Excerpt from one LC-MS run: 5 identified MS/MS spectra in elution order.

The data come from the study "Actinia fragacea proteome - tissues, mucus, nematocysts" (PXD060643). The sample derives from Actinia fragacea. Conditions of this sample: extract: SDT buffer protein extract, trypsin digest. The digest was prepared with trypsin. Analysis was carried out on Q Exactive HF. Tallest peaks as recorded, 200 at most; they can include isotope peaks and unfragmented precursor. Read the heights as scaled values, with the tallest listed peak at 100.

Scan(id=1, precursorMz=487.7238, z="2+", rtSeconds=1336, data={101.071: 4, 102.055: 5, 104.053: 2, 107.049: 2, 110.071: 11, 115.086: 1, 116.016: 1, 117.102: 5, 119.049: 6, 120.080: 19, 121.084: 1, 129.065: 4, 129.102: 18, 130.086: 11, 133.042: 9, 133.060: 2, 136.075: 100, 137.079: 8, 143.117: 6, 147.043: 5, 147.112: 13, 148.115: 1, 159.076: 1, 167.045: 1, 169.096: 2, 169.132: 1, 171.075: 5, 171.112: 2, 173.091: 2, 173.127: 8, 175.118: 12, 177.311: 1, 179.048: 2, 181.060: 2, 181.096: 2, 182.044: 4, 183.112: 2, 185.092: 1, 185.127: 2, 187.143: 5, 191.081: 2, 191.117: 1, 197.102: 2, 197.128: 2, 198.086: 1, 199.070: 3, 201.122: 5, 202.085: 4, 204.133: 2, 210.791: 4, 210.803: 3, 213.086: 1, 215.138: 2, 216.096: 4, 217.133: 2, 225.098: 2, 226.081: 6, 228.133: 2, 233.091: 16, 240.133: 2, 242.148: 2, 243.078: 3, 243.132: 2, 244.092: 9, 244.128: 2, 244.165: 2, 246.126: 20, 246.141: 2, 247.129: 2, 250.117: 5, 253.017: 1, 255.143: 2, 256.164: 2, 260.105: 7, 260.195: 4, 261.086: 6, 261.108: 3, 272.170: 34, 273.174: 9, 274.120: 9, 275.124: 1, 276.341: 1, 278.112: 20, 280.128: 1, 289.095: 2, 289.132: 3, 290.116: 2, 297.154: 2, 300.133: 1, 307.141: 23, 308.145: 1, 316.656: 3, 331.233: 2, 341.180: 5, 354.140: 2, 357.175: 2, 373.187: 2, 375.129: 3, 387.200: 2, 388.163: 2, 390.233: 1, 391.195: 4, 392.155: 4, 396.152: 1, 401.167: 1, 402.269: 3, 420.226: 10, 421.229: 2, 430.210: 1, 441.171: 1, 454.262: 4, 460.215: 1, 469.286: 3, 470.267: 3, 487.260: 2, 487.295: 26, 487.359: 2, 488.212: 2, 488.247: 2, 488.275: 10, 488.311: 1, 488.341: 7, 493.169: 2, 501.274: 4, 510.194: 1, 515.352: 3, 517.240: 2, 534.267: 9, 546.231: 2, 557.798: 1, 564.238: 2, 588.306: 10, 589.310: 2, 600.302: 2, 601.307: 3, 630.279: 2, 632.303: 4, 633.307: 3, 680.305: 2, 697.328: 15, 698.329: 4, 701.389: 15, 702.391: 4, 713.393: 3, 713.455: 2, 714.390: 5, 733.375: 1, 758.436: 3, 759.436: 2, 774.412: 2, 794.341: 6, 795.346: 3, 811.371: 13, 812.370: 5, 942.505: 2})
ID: YNYNLC(+57.02)K (confidence 99%)
Precursor error: +0.3 ppm; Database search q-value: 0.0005; Order taken from the database: none
Peaks accounted for:
* 129.102 = y1-H2O+
* 130.086 = y1-NH3+
* 133.042 = imm. C(cam)
* 136.075 = imm. Y
* 137.079 = imm. Y 13C
* 147.112 = y1+
* 148.115 = y1+ 13C
* 250.117 = a2+
* 261.086 = b2-NH3+
* 278.112 = b2+
* 289.132 = y2-H2O+
* 290.116 = y2-NH3+
* 307.141 = y2+
* 308.145 = y2+ 13C
* 388.163 = internal-NLC(+57.02)
* 391.195 = internal-YNL
* 392.155 = internal-NYN
* 420.226 = y3+
* 421.229 = y3+ 13C
* 441.171 = b3+
* 517.240 = y4-NH3+
* 534.267 = y4+
* 680.305 = y5-NH3+
* 697.328 = y5+
* 698.329 = y5+ 13C
* 794.341 = y6-NH3+
* 795.346 = y6-NH3+ 13C
* 811.371 = y6+
* 812.370 = y6+ 13C

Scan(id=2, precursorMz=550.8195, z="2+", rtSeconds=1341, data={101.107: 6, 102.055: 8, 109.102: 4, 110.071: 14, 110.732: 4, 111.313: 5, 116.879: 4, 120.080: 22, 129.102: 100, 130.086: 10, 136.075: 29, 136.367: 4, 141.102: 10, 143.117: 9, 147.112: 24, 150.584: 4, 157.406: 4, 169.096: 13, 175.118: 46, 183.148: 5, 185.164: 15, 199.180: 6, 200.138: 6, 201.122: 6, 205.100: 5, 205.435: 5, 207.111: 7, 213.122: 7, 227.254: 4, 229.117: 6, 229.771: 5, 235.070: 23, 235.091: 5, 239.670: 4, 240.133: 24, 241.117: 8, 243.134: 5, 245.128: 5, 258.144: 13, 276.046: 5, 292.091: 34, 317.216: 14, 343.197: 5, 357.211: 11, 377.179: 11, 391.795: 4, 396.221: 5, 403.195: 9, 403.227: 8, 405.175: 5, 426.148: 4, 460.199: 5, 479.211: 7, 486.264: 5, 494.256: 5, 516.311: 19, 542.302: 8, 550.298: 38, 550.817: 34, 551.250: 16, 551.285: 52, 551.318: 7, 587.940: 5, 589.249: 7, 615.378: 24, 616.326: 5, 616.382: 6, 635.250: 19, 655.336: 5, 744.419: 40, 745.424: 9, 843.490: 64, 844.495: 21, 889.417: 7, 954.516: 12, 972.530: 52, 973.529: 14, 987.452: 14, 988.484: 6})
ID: KEVEVIIDR (confidence 99%)
Precursor error: +0.7 ppm; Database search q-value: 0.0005; Order taken from the database: I7-D8
Peaks accounted for:
* 101.107 = a1+
* 102.055 = imm. E
* 175.118 = y1+
* 240.133 = b2-H2O+
* 241.117 = b2-NH3+
* 258.144 = b2+
* 357.211 = b3+
* 403.227 = y3+
* 516.311 = y4+
* 542.302 = precursor-NH3++
* 550.817 = precursor++
* 551.318 = precursor++ 13C
* 615.378 = y5+
* 616.382 = y5+ 13C
* 744.419 = y6+
* 745.424 = y6+ 13C
* 843.490 = y7+
* 844.495 = y7+ 13C
* 954.516 = y8-H2O+
* 972.530 = y8+
* 973.529 = y8+ 13C

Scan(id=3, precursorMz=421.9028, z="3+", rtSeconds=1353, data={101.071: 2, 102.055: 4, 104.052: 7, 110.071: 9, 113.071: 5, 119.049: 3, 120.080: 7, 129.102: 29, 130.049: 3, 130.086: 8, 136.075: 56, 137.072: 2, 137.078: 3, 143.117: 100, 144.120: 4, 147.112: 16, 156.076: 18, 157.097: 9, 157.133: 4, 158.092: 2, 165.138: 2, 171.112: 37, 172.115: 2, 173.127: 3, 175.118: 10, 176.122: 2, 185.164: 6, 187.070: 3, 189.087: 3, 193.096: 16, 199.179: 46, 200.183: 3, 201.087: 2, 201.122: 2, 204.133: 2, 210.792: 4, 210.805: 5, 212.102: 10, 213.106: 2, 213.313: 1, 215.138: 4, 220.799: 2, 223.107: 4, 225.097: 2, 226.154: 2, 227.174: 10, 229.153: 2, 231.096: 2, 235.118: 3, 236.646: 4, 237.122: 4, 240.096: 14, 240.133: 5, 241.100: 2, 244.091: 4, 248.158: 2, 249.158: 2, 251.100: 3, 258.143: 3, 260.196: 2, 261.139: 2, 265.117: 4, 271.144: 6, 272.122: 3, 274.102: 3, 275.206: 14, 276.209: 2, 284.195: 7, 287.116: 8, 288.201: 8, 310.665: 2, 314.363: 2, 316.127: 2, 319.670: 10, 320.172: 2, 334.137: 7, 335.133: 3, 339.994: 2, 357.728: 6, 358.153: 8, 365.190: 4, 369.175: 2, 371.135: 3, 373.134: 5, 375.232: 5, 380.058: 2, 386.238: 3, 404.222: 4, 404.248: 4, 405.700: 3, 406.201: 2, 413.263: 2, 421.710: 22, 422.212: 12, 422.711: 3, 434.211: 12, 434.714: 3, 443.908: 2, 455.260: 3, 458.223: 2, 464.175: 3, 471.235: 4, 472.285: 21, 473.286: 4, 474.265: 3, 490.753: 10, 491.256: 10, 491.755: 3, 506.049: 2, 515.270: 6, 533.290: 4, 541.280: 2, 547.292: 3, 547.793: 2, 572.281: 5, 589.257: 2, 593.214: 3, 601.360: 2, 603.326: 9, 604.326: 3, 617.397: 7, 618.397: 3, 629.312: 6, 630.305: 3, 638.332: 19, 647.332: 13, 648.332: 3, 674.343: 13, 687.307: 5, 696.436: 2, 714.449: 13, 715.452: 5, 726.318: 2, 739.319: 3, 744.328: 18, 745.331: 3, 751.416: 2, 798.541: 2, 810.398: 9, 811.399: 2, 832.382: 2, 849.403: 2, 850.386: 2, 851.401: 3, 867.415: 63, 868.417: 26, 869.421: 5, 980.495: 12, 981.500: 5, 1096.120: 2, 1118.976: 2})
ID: AVLLGYNEEKK (confidence 99%)
Precursor error: -0.4 ppm; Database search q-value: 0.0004; Order taken from the database: A1-V2
Peaks accounted for:
* 102.055 = imm. E
* 129.102 = y1-H2O+
* 130.086 = y1-NH3+
* 136.075 = imm. Y
* 137.078 = imm. Y 13C
* 143.117 = a2+
* 144.120 = a2+ 13C
* 147.112 = y1+
* 171.112 = b2+
* 172.115 = b2+ 13C
* 199.179 = internal-LL-CO
* 200.183 = internal-LL-CO 13C
* 227.174 = internal-LL
* 244.091 = internal-NE
* 258.143 = y4-H2O++
* 275.206 = y2+
* 276.209 = y2+ 13C
* 284.195 = b3+
* 335.133 = internal-GYN
* 373.134 = internal-NEE
* 386.238 = y3-H2O+
* 404.248 = y3+
* 405.700 = y6++
* 406.201 = y6++ 13C
* 434.211 = y7++
* 434.714 = y7++ 13C
* 464.175 = internal-GYNE
* 490.753 = y8++
* 491.256 = y8++ 13C
* 491.755 = y8++ 13C2
* 533.290 = y4+
* 547.292 = y9++
* 547.793 = y9++ 13C
* 630.305 = y5-NH3+
* 647.332 = y5+
* 648.332 = y5+ 13C
* 810.398 = y6+
* 811.399 = y6+ 13C
* 849.403 = y7-H2O+
* 850.386 = y7-NH3+
* 867.415 = y7+
* 868.417 = y7+ 13C
* 869.421 = y7+ 13C2
* 980.495 = y8+
* 981.500 = y8+ 13C

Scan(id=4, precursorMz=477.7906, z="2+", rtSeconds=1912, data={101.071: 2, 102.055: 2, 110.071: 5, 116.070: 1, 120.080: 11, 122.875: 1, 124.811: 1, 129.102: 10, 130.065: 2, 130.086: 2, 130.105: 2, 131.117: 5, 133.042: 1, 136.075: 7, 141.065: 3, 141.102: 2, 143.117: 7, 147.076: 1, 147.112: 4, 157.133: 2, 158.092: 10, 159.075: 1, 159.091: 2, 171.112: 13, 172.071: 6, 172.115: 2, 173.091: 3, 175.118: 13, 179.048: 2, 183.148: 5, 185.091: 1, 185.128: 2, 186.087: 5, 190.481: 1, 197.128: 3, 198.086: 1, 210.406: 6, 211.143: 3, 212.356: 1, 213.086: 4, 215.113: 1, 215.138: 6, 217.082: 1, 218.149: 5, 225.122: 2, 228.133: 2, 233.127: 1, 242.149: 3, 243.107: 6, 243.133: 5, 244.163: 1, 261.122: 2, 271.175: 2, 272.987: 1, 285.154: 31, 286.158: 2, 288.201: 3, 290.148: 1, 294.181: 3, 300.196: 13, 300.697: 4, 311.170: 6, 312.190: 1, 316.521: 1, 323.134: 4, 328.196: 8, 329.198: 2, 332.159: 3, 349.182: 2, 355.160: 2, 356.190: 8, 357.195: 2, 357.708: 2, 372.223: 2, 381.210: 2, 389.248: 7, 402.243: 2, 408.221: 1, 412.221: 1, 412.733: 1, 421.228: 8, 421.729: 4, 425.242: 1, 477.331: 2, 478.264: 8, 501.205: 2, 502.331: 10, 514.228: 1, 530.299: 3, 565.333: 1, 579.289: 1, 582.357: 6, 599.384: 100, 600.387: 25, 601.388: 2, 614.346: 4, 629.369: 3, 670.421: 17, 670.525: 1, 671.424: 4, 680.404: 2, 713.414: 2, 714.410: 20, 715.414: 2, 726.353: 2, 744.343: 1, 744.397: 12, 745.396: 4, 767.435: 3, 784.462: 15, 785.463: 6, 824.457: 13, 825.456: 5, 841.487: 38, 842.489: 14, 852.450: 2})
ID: LGNAPLTIR (confidence 99%)
Precursor error: +0.9 ppm; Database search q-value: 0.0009; Order taken from the database: none
Peaks accounted for:
* 143.117 = a2+
* 158.092 = y1-NH3+
* 171.112 = b2+
* 172.071 = internal-GN
* 172.115 = b2+ 13C
* 175.118 = y1+
* 183.148 = internal-PL-CO
* 186.087 = internal-NA
* 197.128 = internal-LT-H2O
* 211.143 = internal-PL
* 215.138 = internal-LT
* 243.107 = internal-GNA
* 271.175 = y2-NH3+
* 285.154 = b3+
* 286.158 = b3+ 13C
* 288.201 = y2+
* 294.181 = internal-PLT-H2O
* 300.196 = y5++
* 300.697 = y5++ 13C
* 312.190 = internal-PLT
* 328.196 = a4+
* 329.198 = a4+ 13C
* 356.190 = b4+
* 357.195 = b4+ 13C
* 372.223 = y3-NH3+
* 389.248 = y3+
* 412.733 = y8-NH3++
* 502.331 = y4+
* 582.357 = y5-NH3+
* 599.384 = y5+
* 600.387 = y5+ 13C
* 601.388 = y5+ 13C2
* 670.421 = y6+
* 671.424 = y6+ 13C
* 767.435 = y7-NH3+
* 784.462 = y7+
* 785.463 = y7+ 13C
* 824.457 = y8-NH3+
* 825.456 = y8-NH3+ 13C
* 841.487 = y8+
* 842.489 = y8+ 13C

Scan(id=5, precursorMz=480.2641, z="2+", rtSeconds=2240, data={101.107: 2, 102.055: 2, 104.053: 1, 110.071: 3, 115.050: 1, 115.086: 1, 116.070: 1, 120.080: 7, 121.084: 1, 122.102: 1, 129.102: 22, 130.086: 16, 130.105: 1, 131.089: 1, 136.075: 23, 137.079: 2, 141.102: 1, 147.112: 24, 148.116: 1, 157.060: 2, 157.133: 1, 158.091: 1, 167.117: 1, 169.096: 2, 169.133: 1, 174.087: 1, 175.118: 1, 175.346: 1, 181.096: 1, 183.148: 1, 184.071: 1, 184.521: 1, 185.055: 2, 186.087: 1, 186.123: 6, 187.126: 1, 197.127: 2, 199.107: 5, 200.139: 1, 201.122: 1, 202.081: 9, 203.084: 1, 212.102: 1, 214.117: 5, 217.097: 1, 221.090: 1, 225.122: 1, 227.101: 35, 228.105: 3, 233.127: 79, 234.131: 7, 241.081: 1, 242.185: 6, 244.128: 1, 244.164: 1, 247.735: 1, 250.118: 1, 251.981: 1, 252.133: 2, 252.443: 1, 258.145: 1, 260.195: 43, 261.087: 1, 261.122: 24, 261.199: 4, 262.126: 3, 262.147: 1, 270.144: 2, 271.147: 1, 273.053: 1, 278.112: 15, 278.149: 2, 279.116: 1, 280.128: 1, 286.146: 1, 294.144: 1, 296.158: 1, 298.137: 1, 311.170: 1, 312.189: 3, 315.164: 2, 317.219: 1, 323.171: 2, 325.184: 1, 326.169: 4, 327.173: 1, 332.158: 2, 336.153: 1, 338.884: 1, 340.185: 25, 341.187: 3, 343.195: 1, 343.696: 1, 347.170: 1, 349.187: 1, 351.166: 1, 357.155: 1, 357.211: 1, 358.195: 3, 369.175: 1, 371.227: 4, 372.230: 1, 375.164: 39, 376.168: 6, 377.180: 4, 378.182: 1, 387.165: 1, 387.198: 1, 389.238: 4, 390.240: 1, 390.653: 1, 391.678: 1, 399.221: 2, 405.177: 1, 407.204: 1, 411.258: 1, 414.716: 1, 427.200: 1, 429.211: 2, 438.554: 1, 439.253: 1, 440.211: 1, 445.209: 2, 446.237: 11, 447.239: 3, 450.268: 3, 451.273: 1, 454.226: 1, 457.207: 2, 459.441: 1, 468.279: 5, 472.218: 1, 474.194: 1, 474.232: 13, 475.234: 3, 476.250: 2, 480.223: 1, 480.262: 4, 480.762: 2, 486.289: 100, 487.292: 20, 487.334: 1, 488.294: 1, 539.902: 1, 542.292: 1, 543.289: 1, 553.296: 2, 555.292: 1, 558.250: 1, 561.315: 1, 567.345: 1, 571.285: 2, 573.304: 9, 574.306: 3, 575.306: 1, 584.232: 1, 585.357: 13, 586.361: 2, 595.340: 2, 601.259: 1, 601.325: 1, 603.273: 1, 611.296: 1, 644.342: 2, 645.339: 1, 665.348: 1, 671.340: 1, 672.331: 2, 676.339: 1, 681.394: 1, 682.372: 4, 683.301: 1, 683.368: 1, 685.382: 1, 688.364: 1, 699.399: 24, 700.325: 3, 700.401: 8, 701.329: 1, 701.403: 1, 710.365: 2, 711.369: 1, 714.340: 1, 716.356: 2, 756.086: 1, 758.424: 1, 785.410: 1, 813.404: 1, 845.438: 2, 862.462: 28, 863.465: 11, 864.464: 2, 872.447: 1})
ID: PYNVPELK (confidence 99%)
Precursor error: +1.3 ppm; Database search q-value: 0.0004; Order taken from the database: none
Peaks accounted for:
* 101.107 = imm. K
* 102.055 = imm. E
* 129.102 = y1-H2O+
* 130.086 = y1-NH3+
* 130.105 = y1-H2O+ 13C
* 131.089 = y1-NH3+ 13C
* 136.075 = imm. Y
* 137.079 = imm. Y 13C
* 147.112 = y1+
* 148.116 = y1+ 13C
* 169.133 = internal-VP-CO
* 186.123 = internal-NV-CO
* 187.126 = internal-NV-CO 13C
* 197.127 = internal-VP
* 199.107 = internal-PE-CO
* 214.117 = internal-NV
* 227.101 = internal-PE
* 228.105 = internal-PE 13C
* 233.127 = a2+
* 234.131 = a2+ 13C
* 242.185 = y2-H2O+
* 250.118 = internal-YN-CO
* 260.195 = y2+
* 261.122 = b2+
* 261.199 = y2+ 13C
* 262.126 = b2+ 13C
* 278.112 = internal-YN
* 279.116 = internal-YN 13C
* 311.170 = internal-NVP
* 326.169 = internal-VPE
* 327.173 = internal-VPE 13C
* 340.185 = internal-PEL
* 341.187 = internal-PEL 13C
* 347.170 = a3+
* 357.155 = b3-H2O+
* 371.227 = y3-H2O+
* 372.230 = y3-H2O+ 13C
* 375.164 = b3+
* 376.168 = b3+ 13C
* 377.180 = internal-YNV
* 378.182 = internal-YNV 13C
* 389.238 = y3+
* 390.240 = y3+ 13C
* 439.253 = internal-VPEL
* 440.211 = internal-NVPE
* 446.237 = a4+
* 447.239 = a4+ 13C
* 457.207 = b4-NH3+
* 468.279 = y4-H2O+
* 474.232 = b4+
* 475.234 = b4+ 13C
* 480.262 = precursor++
* 480.762 = precursor++ 13C
* 486.289 = y4+
* 487.292 = y4+ 13C
* 488.294 = y4+ 13C2
* 543.289 = a5+
* 567.345 = y5-H2O+
* 571.285 = b5+
* 585.357 = y5+
* 586.361 = y5+ 13C
* 672.331 = a6+
* 681.394 = y6-H2O+
* 682.372 = y6-NH3+
* 683.301 = b6-NH3+
* 699.399 = y6+
* 700.325 = b6+
* 700.401 = y6+ 13C
* 701.329 = b6+ 13C
* 701.403 = y6+ 13C2
* 785.410 = a7+
* 813.404 = b7+
* 845.438 = y7-NH3+
* 862.462 = y7+
* 863.465 = y7+ 13C
* 864.464 = y7+ 13C2